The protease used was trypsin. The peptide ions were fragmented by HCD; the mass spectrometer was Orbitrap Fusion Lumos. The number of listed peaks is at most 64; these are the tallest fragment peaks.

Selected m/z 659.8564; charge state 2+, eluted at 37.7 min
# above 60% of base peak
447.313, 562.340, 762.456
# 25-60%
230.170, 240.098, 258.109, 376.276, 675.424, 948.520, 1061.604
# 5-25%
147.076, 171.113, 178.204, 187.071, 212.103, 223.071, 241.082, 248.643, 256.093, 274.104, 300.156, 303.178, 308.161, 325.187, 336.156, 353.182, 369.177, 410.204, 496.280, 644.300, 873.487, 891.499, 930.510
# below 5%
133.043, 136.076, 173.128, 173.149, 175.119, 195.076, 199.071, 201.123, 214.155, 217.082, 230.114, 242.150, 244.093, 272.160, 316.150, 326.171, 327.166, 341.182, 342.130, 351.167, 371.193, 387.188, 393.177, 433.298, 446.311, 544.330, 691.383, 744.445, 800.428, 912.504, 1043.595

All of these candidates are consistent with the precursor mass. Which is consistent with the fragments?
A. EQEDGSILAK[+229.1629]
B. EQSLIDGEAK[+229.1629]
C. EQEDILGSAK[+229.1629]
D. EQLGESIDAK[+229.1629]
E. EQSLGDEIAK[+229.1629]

EQLGESIDAK[+229.1629], listed as D. Matched b and y ions by option: 4 for A, 4 for B, 4 for C, 10 for D and 4 for E.

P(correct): 99%
Identified fragments: LG internal at 171.113, SI-CO internal at 173.128, GE internal at 187.071, ES-H2O internal at 199.071, SI internal at 201.123, QL-CO internal at 214.155, ES internal at 217.082, a2 at 230.114, intact tag at 230.170, b2-H2O at 240.098, b2-NH3 at 241.082, QL internal at 242.150, GES-H2O internal at 256.093, b2 at 258.109, GES internal at 274.104, LGE internal at 300.156, SID internal at 316.150, b3-H2O at 353.182, b3 at 371.193, y1 at 376.276, LGES internal at 387.188, b4-H2O at 410.204, y2 at 447.313, y3-H2O at 544.330, y3 at 562.340, y4 at 675.424, y5-H2O at 744.445, y5 at 762.456, y6-H2O at 873.487, y6 at 891.499, y7-H2O at 930.510, y7 at 948.520, y8-H2O at 1043.595, y8 at 1061.604